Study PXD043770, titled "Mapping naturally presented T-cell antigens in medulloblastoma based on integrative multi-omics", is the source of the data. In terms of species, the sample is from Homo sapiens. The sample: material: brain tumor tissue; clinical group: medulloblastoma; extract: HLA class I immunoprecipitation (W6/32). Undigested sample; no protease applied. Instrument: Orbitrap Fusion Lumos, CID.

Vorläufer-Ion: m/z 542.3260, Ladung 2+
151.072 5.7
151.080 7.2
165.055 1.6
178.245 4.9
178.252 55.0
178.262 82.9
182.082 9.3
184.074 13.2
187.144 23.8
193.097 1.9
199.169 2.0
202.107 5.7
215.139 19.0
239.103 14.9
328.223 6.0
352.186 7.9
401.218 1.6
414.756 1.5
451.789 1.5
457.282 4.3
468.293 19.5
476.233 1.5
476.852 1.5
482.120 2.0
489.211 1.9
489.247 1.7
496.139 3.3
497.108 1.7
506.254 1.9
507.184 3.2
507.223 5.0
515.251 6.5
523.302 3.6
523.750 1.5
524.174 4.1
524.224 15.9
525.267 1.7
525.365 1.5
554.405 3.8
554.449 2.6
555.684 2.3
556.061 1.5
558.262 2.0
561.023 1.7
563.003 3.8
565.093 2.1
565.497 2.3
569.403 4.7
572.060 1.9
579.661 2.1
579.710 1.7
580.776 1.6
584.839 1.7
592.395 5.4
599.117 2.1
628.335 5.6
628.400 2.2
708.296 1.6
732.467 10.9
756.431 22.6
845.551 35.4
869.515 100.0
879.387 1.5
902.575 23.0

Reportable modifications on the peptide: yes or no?
No, there is none to report.

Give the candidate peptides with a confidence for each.
TLIKLYLGY, probability 99%

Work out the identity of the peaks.
y(7) 869.515, b(7) 845.551, a(2) 187.144, b(8) 902.575, y(6) 756.431, b(2) 215.139, y(2) 239.103, b(6) 732.467, y(1) 182.082, y(3) 352.186, y(4) 515.251, b(3) 328.223, y(5) 628.335, b(5) 569.403, b(8)²⁺ 451.789

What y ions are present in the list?
y1, y2, y3, y4, y5, y6 and y7.

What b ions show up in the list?
b2, b3, b5, b6, b7 and b8.